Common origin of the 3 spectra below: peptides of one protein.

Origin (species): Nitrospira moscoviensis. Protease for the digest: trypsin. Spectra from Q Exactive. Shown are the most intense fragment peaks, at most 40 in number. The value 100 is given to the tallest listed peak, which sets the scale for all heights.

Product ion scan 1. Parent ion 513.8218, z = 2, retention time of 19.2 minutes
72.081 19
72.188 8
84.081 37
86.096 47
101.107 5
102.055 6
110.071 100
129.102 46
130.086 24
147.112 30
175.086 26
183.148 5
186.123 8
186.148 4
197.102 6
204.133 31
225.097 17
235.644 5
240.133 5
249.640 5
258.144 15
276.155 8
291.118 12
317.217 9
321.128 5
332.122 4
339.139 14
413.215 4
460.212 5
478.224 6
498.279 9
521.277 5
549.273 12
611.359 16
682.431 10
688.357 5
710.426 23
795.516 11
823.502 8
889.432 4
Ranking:
1. RQNVIVIGK [high]
Fragment assignments: imm L/I 86.10, y1-H2O 129.10, imm K-NH3 84.08, y2 204.13, y1 147.11, y1-NH3 130.09, b6 710.43, imm V 72.08, b5 611.36, a6 682.43, y3 317.22, b4 498.28, y2-H2O 186.12, b4++ 249.64, imm K 101.11

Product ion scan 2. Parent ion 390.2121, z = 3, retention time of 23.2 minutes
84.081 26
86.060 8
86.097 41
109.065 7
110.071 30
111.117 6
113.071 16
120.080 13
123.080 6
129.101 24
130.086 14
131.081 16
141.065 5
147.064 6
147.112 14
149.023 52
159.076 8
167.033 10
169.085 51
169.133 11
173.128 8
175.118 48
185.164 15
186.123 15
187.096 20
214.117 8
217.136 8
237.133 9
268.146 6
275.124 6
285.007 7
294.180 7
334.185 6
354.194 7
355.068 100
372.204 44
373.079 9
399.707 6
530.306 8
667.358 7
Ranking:
1. GTVIMHHVFK [high]
Fragment assignments: imm L/I 86.10, imm H 110.07, imm K-NH3 84.08, y1-H2O 129.10, a2 131.08, y1 147.11, y1-NH3 130.09, imm F 120.08, b2 159.08, y4 530.31, y2 294.18, y5 667.36, y6++ 399.71, y5++ 334.19, b2-H2O 141.07

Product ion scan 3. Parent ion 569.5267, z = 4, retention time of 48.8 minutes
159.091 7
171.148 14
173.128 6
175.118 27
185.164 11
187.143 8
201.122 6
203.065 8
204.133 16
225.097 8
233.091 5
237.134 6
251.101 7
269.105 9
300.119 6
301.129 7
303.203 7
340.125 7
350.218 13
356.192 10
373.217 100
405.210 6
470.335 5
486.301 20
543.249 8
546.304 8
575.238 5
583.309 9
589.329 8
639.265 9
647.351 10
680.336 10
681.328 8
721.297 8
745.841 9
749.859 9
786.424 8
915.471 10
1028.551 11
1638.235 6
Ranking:
1. LVHSDAGPSDMHLEYHIPTR [high]
Fragment assignments: y3 373.22, y1 175.12, y4 486.30, b3 350.22, y8 1028.55, a2 185.16, y7 915.47, b7 680.34, y3-NH3 356.19, int(MH) 269.11, y12++ 749.86, y9++ 583.31, y6 786.42, int(SD) 203.07, int(HS) 225.10, int(HSD) 340.13, int(YH) 301.13, int(VH) 237.13, int(PSD) 300.12

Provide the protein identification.
Large ribosomal subunit assembly factor BipA (bipA, A0A0K2GJ89).

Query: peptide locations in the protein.
RQNVIVIGK (243-251), LVHSDAGPSDMHLEYHIPTR (440-459), GTVIMHHVFK (474-483).

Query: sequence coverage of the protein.
6% of the sequence (39 out of 618 residues).